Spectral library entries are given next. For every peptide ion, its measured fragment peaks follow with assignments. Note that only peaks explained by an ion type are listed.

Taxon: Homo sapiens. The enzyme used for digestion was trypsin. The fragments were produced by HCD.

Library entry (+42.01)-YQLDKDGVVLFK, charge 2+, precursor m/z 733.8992
120.081	259	immonium F
129.102	187	y1-H2O
130.086	107	y1-NH3
136.075	166	immonium Y
147.113	303	y1
178.086	361	a1
276.170	58	y2-H2O
294.182	385	y2
306.146	52	a2
316.129	249	b2-H2O
334.139	315	b2
407.264	171	y3
506.340	72	y4
530.772	51	b9++
567.333	60	y10++
622.355	58	y11-H2O++
622.845	149	y11-NH3++
631.367	74	y11++
662.420	95	y6
724.891	999	p-H2O++
777.454	108	y7
787.353	53	b6-H2O
905.534	154	y8
943.446	102	b8-H2O
961.458	128	b8
1020.572	274	y9
1042.509	65	b9-H2O
1060.529	117	b9
1133.652	562	y10
1173.637	80	b10
Certainty: firm, 99%